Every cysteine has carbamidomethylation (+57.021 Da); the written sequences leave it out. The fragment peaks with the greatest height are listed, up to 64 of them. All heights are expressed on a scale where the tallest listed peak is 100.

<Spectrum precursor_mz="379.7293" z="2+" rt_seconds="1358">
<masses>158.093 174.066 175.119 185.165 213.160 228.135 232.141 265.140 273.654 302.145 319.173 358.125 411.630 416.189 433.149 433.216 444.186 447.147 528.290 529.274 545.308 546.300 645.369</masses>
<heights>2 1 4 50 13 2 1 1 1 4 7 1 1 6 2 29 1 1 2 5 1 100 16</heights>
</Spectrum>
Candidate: LVINSGR [99%]
Formula: C32H59N11O10
Mass error: -0.8 ppm
Bonds covered: 6 of 6
Taxon: Dehalococcoides mccartyi
Stretches of unproven order: none
Explained peaks: 546.300 (y5); 185.165 (a2); 433.216 (y4); 645.369 (y6); 213.160 (b2); 319.173 (y3); 416.189 (y4-NH3); 529.274 (y5-NH3); 175.119 (y1); 302.145 (y3-NH3); 528.290 (y5-H2O); 158.093 (y1-NH3); 228.135 (int(IN)); 265.140 (y5-NH3++); 273.654 (y5++); 232.141 (y2)

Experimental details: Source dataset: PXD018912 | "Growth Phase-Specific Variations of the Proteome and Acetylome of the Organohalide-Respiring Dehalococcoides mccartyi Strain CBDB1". In terms of species, the sample is from Dehalococcoides mccartyi CBDB1. Experimental condition: strain: CBDB1; material: cells; medium: carbonate-buffered synthetic medium with acetate, hydrogen and 1,2,3-trichlorobenzene. Proteins were proteolysed with trypsin.